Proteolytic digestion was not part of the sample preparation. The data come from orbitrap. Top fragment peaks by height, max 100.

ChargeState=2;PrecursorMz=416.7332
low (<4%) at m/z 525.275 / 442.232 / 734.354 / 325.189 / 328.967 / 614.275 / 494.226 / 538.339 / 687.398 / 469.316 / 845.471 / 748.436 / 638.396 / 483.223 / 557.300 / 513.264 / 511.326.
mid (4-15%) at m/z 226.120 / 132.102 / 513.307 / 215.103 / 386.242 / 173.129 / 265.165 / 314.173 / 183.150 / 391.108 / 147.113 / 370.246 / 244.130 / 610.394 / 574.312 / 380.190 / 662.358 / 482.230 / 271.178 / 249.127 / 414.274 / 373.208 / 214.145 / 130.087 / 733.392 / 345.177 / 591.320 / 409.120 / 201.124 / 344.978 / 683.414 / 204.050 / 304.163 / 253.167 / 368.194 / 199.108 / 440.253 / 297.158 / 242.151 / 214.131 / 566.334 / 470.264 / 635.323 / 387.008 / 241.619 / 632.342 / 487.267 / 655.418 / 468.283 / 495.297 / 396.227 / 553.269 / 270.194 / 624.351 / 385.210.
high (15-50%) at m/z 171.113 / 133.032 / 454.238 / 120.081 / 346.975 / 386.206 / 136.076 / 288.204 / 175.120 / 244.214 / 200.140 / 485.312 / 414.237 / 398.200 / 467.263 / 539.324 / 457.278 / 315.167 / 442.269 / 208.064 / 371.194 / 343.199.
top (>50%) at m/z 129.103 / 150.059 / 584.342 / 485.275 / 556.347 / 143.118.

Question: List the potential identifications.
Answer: VAAKDVVM 99%

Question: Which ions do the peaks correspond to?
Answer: 143.118 a2, 150.059 y1, 171.113 b2, 242.151 b3, 249.127 y2, 271.178 internal AAK, 314.173 internal DVV, 315.167 internal AKD, 343.199 internal KDV, 370.246 b4, 386.206 internal AAKD, 414.237 internal AKDV, 442.269 internal KDVV, 457.278 a5, 467.263 b5-H2O, 485.275 b5, 556.347 a6, 566.334 b6-H2O, 584.342 b6, 591.320 y5, 655.418 a7, 662.358 y6, 683.414 b7, 733.392 y7

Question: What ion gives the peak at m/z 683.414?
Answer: The ion observed at m/z 683.414 is b7. It represents the first 7 residues (VAAKDVV), charge 1+.

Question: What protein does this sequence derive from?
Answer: RNA cytidine acetyltransferase (NAT10, Q9H0A0), residues 919 to 926.